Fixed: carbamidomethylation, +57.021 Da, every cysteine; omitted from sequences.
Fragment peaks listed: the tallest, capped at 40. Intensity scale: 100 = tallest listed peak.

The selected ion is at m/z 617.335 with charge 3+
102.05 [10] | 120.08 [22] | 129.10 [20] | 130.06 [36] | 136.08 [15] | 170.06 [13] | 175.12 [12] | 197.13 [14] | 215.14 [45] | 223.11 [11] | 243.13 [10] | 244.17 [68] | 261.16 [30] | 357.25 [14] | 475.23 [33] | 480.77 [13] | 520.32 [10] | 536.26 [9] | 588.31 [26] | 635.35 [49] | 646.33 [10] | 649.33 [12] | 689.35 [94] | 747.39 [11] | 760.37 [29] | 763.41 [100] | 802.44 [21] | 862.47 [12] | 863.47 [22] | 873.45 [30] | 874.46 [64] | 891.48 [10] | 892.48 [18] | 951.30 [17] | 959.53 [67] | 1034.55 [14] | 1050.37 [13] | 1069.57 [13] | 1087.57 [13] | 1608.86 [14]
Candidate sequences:
* ELAVNHNLPVQDFVVR (high, 90%)
Modifications: none; Formula: C83H132N24O24; Bond coverage: 7 of 15; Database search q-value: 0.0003; Protein's organism: Cucumis melo; Order taken from the database: E1-L2, A3-L8, F13-V15
Assignments: 175.12 y1, 520.32 y4, 635.35 y5, 763.41 y6, 862.47 y7, 959.53 y8, 243.13 b2, 891.48 b8, 1087.57 b10, 646.33 b6-H2O, 760.37 b7-H2O, 873.45 b8-H2O, 1069.57 b10-H2O, 102.05 a1, 215.14 a2, 863.47 a8, 120.08 F immonium

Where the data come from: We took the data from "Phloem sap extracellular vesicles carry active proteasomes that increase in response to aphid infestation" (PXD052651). The biological source of the sample is Cucumis melo var. momordica. The study characterises the proteome of extracellular vesicles isolated from melon phloem sap and asks how it changes in response to aphid infestation. Vesicle samples from aphid-infested and non-infested plants were analysed; each run holds two pooled samples, with two runs per condition. Sample conditions: material: phloem sap extracellular vesicles. The protease used was trypsin. The measurements were made on TripleTOF 5600.